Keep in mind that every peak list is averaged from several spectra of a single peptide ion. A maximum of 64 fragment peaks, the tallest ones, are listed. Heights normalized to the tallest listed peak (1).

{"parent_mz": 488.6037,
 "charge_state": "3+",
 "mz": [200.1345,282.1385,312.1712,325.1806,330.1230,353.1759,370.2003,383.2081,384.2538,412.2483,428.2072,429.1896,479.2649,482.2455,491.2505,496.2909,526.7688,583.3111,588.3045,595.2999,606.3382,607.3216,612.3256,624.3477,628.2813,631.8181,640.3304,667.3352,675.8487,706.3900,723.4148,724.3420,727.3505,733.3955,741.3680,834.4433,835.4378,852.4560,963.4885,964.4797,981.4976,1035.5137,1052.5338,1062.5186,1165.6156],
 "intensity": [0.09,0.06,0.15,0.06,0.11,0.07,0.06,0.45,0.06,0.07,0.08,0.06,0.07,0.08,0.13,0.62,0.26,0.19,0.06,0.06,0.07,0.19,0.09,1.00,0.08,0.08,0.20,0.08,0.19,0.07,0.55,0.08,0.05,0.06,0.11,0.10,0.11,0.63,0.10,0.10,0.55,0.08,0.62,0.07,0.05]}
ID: LANLAEEVQIAHR
Match confidence: near certain
Modifications: none
Cleavages seen: 11 of 12
Protein: Phosphoenolpyruvate carboxylase 1 (PEP1, P04711)
Species: Zea mays
Residues the ladder does not order: H12-R13
Identified fragments: 282.14: b3-NH3, 312.17: y2, 330.12: int(AEE), 370.20: int(ANLA), 383.21: y3, 384.25: a4, 412.25: b4, 428.21: int(NLAE), 429.19: int(AEEV), 479.26: y4-NH3, 482.25: y8-H2O++, 491.25: y8++, 496.29: y4, 526.77: y9++, 583.31: y10++, 595.30: b6-NH3, 607.32: y5-NH3, 612.33: b6, 624.35: y5, 631.82: y11-NH3++, 640.33: y11++, 667.34: y12-NH3++, 675.85: y12++, 706.39: y6-NH3, 723.41: y6, 724.34: b7-NH3, 741.37: b7, 834.44: y7-H2O, 835.44: y7-H2O isotope, 852.46: y7, 963.49: y8-H2O, 964.48: y8-H2O isotope, 981.50: y8, 1035.51: y9-NH3, 1052.53: y9, 1165.62: y10

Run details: Derived from Zea mays. Fragmentation mode: CID.